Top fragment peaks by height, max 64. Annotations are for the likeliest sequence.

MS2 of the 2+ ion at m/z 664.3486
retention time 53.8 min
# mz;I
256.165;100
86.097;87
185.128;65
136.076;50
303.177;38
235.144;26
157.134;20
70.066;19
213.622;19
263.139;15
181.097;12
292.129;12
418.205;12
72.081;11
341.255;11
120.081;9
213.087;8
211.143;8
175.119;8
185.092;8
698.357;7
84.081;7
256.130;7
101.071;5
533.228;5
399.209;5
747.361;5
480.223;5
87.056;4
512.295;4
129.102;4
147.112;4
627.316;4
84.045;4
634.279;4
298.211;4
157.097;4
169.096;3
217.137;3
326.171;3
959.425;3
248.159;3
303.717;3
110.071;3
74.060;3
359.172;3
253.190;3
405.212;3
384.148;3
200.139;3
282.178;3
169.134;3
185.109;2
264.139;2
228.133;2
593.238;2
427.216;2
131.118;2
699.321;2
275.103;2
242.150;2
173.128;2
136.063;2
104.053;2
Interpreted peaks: y1 +R = 175.119, y2 +Q = 303.177, y3 +D = 418.205, y4 +N[+0.9840] = 533.228, y5 +T = 634.279, y6 +L = 747.361, y8++ +PD = 480.223, b2 +IA = 185.128, b3 +A = 256.165, a2 = 157.134, PD-CO internal = 185.092, LP internal = 211.143, PD internal = 213.087, LPD internal = 326.171, PDLT internal = 427.216, Imm-P = 70.066, Imm-T = 74.060, Imm-Q-NH3 = 84.045, Imm-L/I = 86.097, Imm-Q = 101.071
Peptide: IAALPDLTN[+0.9840]DQR
Assignment confidence: near certain, 99%
Also possible: none found
Chemical formula: C56H94N16O21
Monoisotopic mass: 1326.6779 Da
Backbone bonds with an ion: 9 of 11
Source protein: Exopolysaccharide export protein/domain GumC/Wzc1 (GumC) (R53137_KAKDMLNK_00104, A0ABN9YNG7)
Protein positions: 2201-2212
Organism: Fructobacillus tropaeoli
Order not fixed by the main ion series: I1-A2, P5-D6

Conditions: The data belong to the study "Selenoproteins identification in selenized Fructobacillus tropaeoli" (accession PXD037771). The sample material stems from Fructobacillus tropaeoli. Conditions of this sample: strain: CRL 2034; material: cell-free extract; medium: MRSf; time: 24 h growth; extract: size-exclusion chromatography selenium peak fraction, trypsin digest. Enzyme used for proteolysis: trypsin. The measurements used Q Exactive HF as the mass spectrometer and HCD for fragmentation.